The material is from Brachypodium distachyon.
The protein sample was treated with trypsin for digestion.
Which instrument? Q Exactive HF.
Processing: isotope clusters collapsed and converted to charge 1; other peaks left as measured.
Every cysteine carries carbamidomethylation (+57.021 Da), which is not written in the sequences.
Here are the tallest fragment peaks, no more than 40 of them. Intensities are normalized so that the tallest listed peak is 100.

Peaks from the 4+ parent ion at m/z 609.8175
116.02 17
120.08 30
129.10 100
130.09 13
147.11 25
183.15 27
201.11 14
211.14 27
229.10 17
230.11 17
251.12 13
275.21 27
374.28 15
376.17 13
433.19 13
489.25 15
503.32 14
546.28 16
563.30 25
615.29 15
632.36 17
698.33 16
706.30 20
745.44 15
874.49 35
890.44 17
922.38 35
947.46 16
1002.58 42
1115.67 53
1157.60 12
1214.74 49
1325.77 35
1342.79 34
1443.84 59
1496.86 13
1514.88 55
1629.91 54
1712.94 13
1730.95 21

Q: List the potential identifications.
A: LPMFGCTDATQVLKELEEVKK
How sure: 0.99
Competing matches: -

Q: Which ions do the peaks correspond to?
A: {"y1-H2O": 129.10, "y12": 1443.84, "y13": 1514.88, "y14": 1629.91, "y9": 1115.67, "y10": 1214.74, "y8": 1002.58, "b8": 922.38, "y11-NH3": 1325.77, "y7": 874.49, "y11": 1342.79, "immonium F": 120.08, "a2": 183.15, "b2": 211.14, "y2": 275.21, "y1": 147.11, "y15": 1730.95, "b6": 706.30, "y5": 632.36, "int. TQ": 230.11, "int. PM": 229.10, "b5": 546.28, "b4": 489.25, "y6": 745.44, "y3": 374.28, "int. PM-CO": 201.11, "y4": 503.32, "y15-H2O": 1712.94, "int. PMFG": 433.19, "int. PMF": 376.17, "y1-NH3": 130.09, "y13-H2O": 1496.86}

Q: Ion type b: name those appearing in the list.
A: b2, b4, b5, b6 and b8.

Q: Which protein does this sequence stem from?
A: Ribulose bisphosphate carboxylase small subunit, chloroplastic (LOC100840557, I1IIT7), residues 118 to 138 (shared; other genes: 3).

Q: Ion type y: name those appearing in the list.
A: y1, y2, y3, y4, y5, y6, y7, y8, y9, y10, y11, y12, y13, y14 and y15.

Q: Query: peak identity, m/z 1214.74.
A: The peak at m/z 1214.74 is the ion y10, which here means the last 10 residues (VLKELEEVKK), charge 1+.